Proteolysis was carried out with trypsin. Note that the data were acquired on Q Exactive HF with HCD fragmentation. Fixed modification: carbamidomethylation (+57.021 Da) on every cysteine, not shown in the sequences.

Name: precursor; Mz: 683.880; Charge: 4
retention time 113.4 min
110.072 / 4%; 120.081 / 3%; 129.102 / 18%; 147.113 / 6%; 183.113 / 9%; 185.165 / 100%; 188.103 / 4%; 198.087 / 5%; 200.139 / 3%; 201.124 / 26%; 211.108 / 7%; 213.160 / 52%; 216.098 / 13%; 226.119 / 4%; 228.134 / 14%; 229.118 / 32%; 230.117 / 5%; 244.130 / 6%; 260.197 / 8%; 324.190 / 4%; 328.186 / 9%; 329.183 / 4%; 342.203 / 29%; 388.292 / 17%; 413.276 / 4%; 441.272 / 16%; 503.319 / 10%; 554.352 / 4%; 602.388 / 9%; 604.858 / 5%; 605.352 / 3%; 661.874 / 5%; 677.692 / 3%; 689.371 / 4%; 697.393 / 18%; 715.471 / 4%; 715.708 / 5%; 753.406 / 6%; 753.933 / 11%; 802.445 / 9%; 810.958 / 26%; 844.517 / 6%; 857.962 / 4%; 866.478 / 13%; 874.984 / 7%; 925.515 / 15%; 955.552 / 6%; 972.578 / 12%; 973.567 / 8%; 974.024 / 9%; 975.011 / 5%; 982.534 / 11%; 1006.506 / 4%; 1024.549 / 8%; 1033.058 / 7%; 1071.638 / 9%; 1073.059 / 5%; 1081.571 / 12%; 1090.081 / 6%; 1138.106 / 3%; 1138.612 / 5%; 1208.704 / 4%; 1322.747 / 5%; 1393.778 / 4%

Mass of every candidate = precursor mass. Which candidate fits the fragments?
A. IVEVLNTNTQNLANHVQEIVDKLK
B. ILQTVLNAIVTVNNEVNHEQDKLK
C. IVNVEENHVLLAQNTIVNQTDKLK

Selected: A, IVEVLNTNTQNLANHVQEIVDKLK. Count the b and y ions that match: 26 for A, 4 for B and 5 for C.

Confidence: almost certain
Peak annotations:
mz,ion
110.072,immonium H
129.102,y1-H2O
147.113,y1
185.165,a2
188.103,internal NT-CO
198.087,internal NT-H2O
200.139,internal LN-CO
201.124,internal VE-CO
211.108,internal VE-H2O
213.160,b2
216.098,internal NT
228.134,internal LN
229.118,internal VE
244.130,internal DK
260.197,y2
324.190,b3-H2O
328.186,internal VEV
329.183,internal LNT
342.203,b3
388.292,y3
413.276,a4
441.272,b4
503.319,y4
554.352,b5
602.388,y5
604.858,y10++
661.874,y11++
697.393,y12++
715.471,y6
753.933,y13++
802.445,y14-NH3++
810.958,y14++
844.517,y7
874.984,y15++
925.515,y16++
955.552,y8-NH3
972.578,y8
974.024,y17-NH3++
982.534,y17++
1024.549,y18-NH3++
1033.058,y18++
1071.638,y9
1081.571,y19-NH3++
1090.081,y19++
1138.106,y20-NH3++
1138.612,y20-NH3++ iso1
1208.704,y10
1322.747,y11
1393.778,y12